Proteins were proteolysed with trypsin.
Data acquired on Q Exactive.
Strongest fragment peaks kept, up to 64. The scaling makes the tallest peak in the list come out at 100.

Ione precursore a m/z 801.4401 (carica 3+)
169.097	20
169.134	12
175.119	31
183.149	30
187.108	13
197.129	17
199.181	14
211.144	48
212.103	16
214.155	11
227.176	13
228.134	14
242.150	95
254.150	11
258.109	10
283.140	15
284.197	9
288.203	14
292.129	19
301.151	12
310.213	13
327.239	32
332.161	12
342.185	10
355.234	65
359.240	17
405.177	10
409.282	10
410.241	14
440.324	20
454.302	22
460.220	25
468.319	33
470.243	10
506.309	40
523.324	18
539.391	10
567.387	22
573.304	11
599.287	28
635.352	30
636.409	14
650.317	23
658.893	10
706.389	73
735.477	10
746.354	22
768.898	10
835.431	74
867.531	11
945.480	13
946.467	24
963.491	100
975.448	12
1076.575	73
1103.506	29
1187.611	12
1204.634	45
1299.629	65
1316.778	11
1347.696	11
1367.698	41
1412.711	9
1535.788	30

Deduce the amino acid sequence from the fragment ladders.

The precursor has m/z 801.4401 and charge 3+, which gives a neutral mass of 2401.298 Da.

y series, C-terminal residue first, counted from water plus a proton (19.018):
y1 175.119: +156.101 = R
y2 288.203: +113.084 = L/I
y3 359.240: +71.037 = A
y4 506.309: +147.069 = F
y5 635.352: +129.043 = E
y6 706.389: +71.037 = A
y7 835.431: +129.042 = E
y8 963.491: +128.060 = Q
y9 1076.575: +113.084 = L/I
y10 1204.634: +128.059 = Q
y11 1367.698: +163.064 = Y
y13 1535.788: +168.090 = a gap (could be A + P, in either order)
From the final y ion to the full peptide (MH+): 866.52 = residues left unassigned

Reading the b ions from the N-terminus, with a proton (1.007) as the start:
b 242.150: +241.143 = a gap (could be L/I + Q, in either order)
b 355.234: +113.084 = L/I
b 468.319: +113.085 = L/I
b 567.387: +99.068 = V
b 867.531: +300.144 = residues left unassigned

Result: <gap 241.143>LLV<gap 300.144><gap 168.090>YQLQEAEFALR, incomplete where a mass is shown. Any L could be I.

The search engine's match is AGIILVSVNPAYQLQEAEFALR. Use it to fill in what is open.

Gap 241.143 -> AGI (241.143)
Gap 300.144 -> SVN (300.143)
Gap 168.090 -> PA (168.090)
Calculated mass 2401.301 Da; observed 2401.298 Da.

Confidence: 0.99
Ion assignments: 169.10 (internal PA) | 175.12 (y1) | 187.11 (internal VS) | 199.18 (internal II-28) | 212.10 (internal NP) | 214.16 (a3) | 227.18 (internal II) | 242.15 (b3) | 258.11 (internal QE) | 283.14 (internal NPA) | 284.20 (internal GII) | 288.20 (y2) | 292.13 (internal YQ) | 301.15 (internal SVN) | 327.24 (a4) | 332.16 (internal PAY) | 355.23 (b4) | 359.24 (y3) | 440.32 (a5) | 460.22 (internal PAYQ) | 468.32 (b5) | 506.31 (y4) | 539.39 (a6) | 567.39 (b6) | 573.30 (internal PAYQL) | 635.35 (y5) | 636.41 (b7-18) | 706.39 (y6) | 735.48 (b8-18) | 835.43 (y7) | 867.53 (b9) | 945.48 (y8-18) | 946.47 (y8-17) | 963.49 (y8) | 1076.58 (y9) | 1187.61 (y10-17) | 1204.63 (y10) | 1367.70 (y11) | 1535.79 (y13)